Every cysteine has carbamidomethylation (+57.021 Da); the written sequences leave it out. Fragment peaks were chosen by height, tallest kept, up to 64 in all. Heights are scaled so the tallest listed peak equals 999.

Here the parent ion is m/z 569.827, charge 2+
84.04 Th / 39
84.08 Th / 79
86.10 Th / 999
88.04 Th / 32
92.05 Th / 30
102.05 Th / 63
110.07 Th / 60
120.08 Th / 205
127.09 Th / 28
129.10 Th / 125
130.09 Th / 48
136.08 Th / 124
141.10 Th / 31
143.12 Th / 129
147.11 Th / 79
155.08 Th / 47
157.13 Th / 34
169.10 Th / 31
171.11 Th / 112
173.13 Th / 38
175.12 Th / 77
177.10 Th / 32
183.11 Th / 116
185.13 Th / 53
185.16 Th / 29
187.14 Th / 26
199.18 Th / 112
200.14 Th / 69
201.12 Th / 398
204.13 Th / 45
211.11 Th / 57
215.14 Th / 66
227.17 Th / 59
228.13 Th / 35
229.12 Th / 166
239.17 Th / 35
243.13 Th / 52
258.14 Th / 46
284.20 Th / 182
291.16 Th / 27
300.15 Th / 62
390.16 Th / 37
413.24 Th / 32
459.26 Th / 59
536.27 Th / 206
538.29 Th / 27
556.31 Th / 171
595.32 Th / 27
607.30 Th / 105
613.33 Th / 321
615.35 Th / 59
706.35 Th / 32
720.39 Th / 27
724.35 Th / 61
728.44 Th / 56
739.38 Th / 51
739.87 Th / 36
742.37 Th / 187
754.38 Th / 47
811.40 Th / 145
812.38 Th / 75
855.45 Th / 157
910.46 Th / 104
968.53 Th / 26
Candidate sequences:
1) GLILEGPPGTGK (almost certain)
Matched intensity: 55%
Bond coverage: 8 of 11
Neutral mass: 1137.639 Da
Assignments:
84.04 Th / 39 [immonium E-H2O]
84.08 Th / 79 [immonium K-NH3]
86.10 Th / 999 [immonium L/I]
88.04 Th / 32 [?]
92.05 Th / 30 [?]
102.05 Th / 63 [immonium E]
110.07 Th / 60 [?]
120.08 Th / 205 [?]
127.09 Th / 28 [int. GP-CO]
129.10 Th / 125 [y1-H2O]
130.09 Th / 48 [y1-NH3]
136.08 Th / 124 [?]
141.10 Th / 31 [?]
143.12 Th / 129 [a2]
147.11 Th / 79 [y1]
155.08 Th / 47 [int. GP]
157.13 Th / 34 [?]
169.10 Th / 31 [?]
171.11 Th / 112 [b2]
173.13 Th / 38 [?]
175.12 Th / 77 [?]
177.10 Th / 32 [?]
183.11 Th / 116 [?]
185.13 Th / 53 [?]
185.16 Th / 29 [?]
187.14 Th / 26 [?]
199.18 Th / 112 [int. LI-CO]
200.14 Th / 69 [?]
201.12 Th / 398 [?]
204.13 Th / 45 [y2]
211.11 Th / 57 [?]
215.14 Th / 66 [int. LE-CO]
227.17 Th / 59 [int. LI]
228.13 Th / 35 [?]
229.12 Th / 166 [?]
239.17 Th / 35 [?]
243.13 Th / 52 [int. LE]
258.14 Th / 46 [?]
284.20 Th / 182 [b3]
291.16 Th / 27 [?]
300.15 Th / 62 [int. LEG]
390.16 Th / 37 [?]
413.24 Th / 32 [int. ILEG]
459.26 Th / 59 [y5]
536.27 Th / 206 [?]
538.29 Th / 27 [y6-H2O]
556.31 Th / 171 [y6]
595.32 Th / 27 [y7-H2O]
607.30 Th / 105 [?]
613.33 Th / 321 [y7]
615.35 Th / 59 [?]
706.35 Th / 32 [?]
720.39 Th / 27 [?]
724.35 Th / 61 [y8-H2O]
728.44 Th / 56 [?]
739.38 Th / 51 [?]
739.87 Th / 36 [?]
742.37 Th / 187 [y8]
754.38 Th / 47 [?]
811.40 Th / 145 [?]
812.38 Th / 75 [?]
855.45 Th / 157 [y9]
910.46 Th / 104 [?]
968.53 Th / 26 [y10]

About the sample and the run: Conditions of this sample: organism: bacterioplankton community (unclassified bacteria); material: seawater, 0.2-3 µm filter fraction (free-living bacteria); setting: coastal North Sea, 1 m depth, spring phytoplankton bloom; time: sampling day 7; time of day: 9 pm (late); fraction: gel slice 19. For digestion, trypsin was used. Instrument used: Q Exactive. Fragmentation used: HCD.